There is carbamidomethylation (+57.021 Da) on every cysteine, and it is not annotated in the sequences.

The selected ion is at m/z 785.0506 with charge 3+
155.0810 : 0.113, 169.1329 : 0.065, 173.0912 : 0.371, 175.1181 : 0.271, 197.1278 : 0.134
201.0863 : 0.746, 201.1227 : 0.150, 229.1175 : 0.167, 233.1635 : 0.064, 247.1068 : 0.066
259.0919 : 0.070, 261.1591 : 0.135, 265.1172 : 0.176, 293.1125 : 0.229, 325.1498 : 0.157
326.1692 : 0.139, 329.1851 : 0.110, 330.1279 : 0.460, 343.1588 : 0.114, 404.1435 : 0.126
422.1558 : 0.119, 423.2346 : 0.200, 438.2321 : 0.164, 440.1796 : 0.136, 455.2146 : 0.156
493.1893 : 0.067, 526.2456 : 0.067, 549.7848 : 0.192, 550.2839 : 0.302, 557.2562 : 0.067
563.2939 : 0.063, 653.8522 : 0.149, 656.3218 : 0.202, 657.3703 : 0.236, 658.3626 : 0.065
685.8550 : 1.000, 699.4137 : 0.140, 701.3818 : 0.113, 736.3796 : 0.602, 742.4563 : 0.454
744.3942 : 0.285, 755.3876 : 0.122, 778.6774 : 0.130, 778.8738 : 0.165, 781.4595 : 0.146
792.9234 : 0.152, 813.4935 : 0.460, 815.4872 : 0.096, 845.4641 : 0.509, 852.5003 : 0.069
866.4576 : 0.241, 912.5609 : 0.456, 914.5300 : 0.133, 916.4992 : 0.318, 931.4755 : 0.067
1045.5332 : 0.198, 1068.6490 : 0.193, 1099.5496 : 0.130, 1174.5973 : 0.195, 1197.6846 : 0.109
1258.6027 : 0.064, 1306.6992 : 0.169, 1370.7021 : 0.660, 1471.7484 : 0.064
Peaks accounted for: y5 at 563.2939, y8 at 845.4641, y8++ at 423.2346, y9 at 916.4992, y10 at 1045.5332, y13 at 1370.7021, y13++ at 685.8550, y14 at 1471.7484, y14++ at 736.3796, y15++ at 792.9234, y16++ at 866.4576, b2 at 201.0863, b3 at 330.1279, b4 at 493.1893, y8-CH4SO at 781.4595, y9-CH4SO at 852.5003, y13-CH4SO at 1306.6992, y13-CH4SO++ at 653.8522, a2 at 173.0912, internal PV-CO at 169.1329, internal PV at 197.1278, internal VE-CO at 201.1227, internal VE at 229.1175, internal FL-CO at 233.1635, internal EE at 259.0919, internal FL at 261.1591, internal EY-CO at 265.1172, internal EY at 293.1125, internal PVE at 326.1692, internal EEY-H2O at 404.1435, internal EEY at 422.1558, internal YEF at 440.1796, internal PVEE at 455.2146, internal PVEEA at 526.2456
Likeliest peptide: AEEYEFLTPVEEAPKGM[+15.9949]LARG, probability 0.99
Modifications: oxidation on M17; Theoretical neutral mass: 2352.1308 Da; Error: -0.3 ppm; Explained intensity: 60%; From protein: Rho GDP-dissociation inhibitor 1 (ARHGDIA, P52565); Position in protein: 153-173; Order taken from the database: A1-E2, P9-E11, P14-G16, M17-G21

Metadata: This one is from Homo sapiens. Sample details: run type: fraction series; strain: Jurkat; material: cell lysate; extract: ubiquitinated peptides (COFRADIC enrichment); method: Q Exactive. The experiment used HCD for fragmentation.